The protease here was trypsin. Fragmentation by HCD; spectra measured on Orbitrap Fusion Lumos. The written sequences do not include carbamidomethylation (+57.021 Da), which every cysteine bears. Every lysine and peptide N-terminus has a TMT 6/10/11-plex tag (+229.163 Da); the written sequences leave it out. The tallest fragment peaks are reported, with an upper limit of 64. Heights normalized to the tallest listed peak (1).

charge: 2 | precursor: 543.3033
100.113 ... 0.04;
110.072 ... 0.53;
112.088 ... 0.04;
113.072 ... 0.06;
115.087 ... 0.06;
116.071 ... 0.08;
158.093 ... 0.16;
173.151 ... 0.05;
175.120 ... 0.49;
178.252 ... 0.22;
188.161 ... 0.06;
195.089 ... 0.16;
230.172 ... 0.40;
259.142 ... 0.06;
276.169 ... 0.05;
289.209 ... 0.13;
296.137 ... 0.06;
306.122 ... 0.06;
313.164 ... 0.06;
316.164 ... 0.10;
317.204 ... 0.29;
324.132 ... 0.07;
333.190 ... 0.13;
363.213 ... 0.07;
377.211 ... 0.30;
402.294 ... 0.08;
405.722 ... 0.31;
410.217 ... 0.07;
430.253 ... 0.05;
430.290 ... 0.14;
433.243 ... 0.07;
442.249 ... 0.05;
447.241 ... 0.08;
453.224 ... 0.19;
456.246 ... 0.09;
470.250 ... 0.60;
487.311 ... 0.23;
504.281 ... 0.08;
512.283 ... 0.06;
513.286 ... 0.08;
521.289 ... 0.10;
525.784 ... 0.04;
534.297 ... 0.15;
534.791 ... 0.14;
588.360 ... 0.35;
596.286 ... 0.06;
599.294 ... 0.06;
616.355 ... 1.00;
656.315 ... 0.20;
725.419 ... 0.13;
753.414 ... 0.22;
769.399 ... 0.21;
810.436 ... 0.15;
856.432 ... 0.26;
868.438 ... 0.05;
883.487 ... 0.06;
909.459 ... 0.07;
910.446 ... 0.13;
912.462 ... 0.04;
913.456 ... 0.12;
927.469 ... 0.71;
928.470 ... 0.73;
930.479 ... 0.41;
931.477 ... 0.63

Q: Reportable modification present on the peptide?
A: No modification to report.

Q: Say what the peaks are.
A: H immonium at 110.072; R-NH3 immonium at 112.088; y1-NH3 at 158.093; y1 at 175.120; int HG at 195.089; intact tag at 230.172; y2-NH3 at 259.142; y2 at 276.169; a1 at 289.209; int HGT at 296.137; int GEH-H2O at 306.122; y3-NH3 at 316.164; b1 at 317.204; int GEH at 324.132; y3 at 333.190; b5 2+ at 377.211; a2 at 402.294; b6 2+ at 405.722; b2 at 430.290; b7-H2O 2+ at 447.241; y4-NH3 at 453.224; b7 2+ at 456.246; y4 at 470.250; b3 at 487.311; prec-H2O 2+ at 534.297; prec-NH3 2+ at 534.791; a4 at 588.360; y5 at 599.294; b4 at 616.355; y6 at 656.315; a5 at 725.419; b5 at 753.414; y7 at 769.399; b6 at 810.436

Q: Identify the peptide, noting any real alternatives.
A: SIGEHGTR
Confidence in the match: 99%

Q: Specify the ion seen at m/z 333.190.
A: The identity of the m/z 333.190 peak is y3: the last 3 residues (GTR), charge 1+.